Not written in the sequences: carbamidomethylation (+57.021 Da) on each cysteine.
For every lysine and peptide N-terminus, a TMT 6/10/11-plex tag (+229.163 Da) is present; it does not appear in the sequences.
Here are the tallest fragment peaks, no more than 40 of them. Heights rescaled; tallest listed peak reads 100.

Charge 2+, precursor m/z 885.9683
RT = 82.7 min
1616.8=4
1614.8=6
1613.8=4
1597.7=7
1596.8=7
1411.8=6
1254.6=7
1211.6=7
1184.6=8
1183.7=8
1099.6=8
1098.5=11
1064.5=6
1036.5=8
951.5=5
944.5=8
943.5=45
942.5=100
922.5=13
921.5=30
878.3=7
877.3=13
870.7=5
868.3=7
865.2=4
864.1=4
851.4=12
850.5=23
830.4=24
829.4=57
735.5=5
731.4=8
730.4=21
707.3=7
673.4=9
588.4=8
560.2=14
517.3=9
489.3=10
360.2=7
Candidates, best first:
#1 SSLAFDTIFAEGQR (confidence 0.99)
PTMs: only the fixed ones | Formula: C76[13C]4H124N19[15N]O25 | Precursor mass error: +3.9 ppm | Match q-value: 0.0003 | From protein: UvrABC system protein A (uvrA, Q31PZ0) | Position in protein: 62-75 | Measured neutral mass: 1769.922 Da | Order taken from the database: S1-L3, G12-Q13
Ion assignments: 360.2: y3+; 489.3: y4+; 517.3: b3+; 560.2: y5+; 588.4: b4+; 707.3: y6+; 735.5: b5+; 850.5: b6+; 851.4: b6+ isotope; 877.3: precursor-H2O++; 921.5: y8+; 922.5: y8+ isotope; 951.5: b7+; 1036.5: y9+; 1064.5: b8+; 1211.6: b9+; 1254.6: y11+; 1411.8: b11+; 1596.8: b13+; 1597.7: b13+ isotope

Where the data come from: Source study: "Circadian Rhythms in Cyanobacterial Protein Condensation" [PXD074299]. The sample derives from Synechococcus elongatus PCC 7942 = FACHB-805. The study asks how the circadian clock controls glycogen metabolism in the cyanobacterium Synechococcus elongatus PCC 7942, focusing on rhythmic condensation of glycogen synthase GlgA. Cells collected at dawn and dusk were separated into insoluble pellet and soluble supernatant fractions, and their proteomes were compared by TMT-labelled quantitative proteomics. Recorded for this sample: strain: PCC 7942; time: dawn; extract: insoluble pellet fraction. Enzyme used for proteolysis: trypsin. Recorded with CID fragmentation (instrument: Orbitrap Fusion Lumos). MS2 resolution: low (0.5 m/z tolerance).